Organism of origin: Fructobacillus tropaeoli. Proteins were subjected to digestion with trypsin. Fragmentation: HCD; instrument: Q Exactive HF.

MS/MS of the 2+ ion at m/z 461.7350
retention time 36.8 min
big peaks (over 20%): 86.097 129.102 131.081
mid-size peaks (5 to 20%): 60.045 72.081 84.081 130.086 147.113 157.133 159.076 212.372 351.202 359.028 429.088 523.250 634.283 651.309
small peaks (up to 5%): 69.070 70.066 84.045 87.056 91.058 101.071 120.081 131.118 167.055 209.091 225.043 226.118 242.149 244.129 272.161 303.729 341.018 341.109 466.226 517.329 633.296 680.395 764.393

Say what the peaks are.
147.113: y1 +K, 351.202: y3 +GF, 466.226: y4 +D, 523.250: y5 +G, 651.309: y6 +Q, 764.393: y7 +I, 159.076: b2 +SA, 272.161: b3 +I, 129.102: y1-H2O, 130.086: y1-NH3, 633.296: y6-H2O, 634.283: y6-NH3, 60.045: a1, 131.081: a2, 242.149: int(IQ), 84.045: imm Q-NH3, 84.081: imm K-NH3, 86.097: imm L/I, 101.071: imm Q, 120.081: imm F

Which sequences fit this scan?
SAIQGDGFK - almost certain

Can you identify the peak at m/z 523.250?
Ion y5 is the peak at m/z 523.250: the last 5 residues (GDGFK), charge 1+.

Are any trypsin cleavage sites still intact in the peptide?
None.